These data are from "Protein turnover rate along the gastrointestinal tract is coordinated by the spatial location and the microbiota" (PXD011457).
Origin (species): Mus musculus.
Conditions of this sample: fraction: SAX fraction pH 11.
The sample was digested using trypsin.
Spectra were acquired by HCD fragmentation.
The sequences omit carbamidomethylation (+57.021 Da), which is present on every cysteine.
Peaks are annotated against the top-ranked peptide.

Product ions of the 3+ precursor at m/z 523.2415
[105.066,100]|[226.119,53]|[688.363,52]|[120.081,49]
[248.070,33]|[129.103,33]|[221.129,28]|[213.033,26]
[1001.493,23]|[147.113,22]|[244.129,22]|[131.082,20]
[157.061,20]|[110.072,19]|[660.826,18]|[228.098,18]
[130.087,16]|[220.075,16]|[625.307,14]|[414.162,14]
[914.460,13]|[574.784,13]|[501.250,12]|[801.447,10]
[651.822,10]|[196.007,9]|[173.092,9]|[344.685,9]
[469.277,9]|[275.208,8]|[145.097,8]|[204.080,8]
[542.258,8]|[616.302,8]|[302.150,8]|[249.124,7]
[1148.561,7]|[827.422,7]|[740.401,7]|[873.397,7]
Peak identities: {"y1 +K": 147.113, "y5": 740.401, "y6 +S": 827.422, "y7 +S": 914.460, "y8 +S": 1001.493, "y8++": 501.250, "y9 +F": 1148.561, "y9++": 574.784, "y10++ +T": 625.307, "y11++ +A": 660.826, "b2 +SC": 248.070, "y1-H2O": 129.103, "y1-NH3": 130.087, "y10-H2O++": 616.302, "y11-H2O++": 651.822, "a2": 220.075, "Imm-H": 110.072, "Imm-F": 120.081}
Hits:
1. SCATFSSSHRYHK 99%
PTMs: only the fixed ones
Molecular formula: C66H98N22O21S
Calculated monoisotopic mass: 1566.6998 Da
Precursor mass error: +1.9 ppm
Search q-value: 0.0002
Protein match: Protein transport protein Sec31A (Sec31a, Q3UPL0)
Protein positions: 59-71
Order taken from the database: S1-C2, H9-H12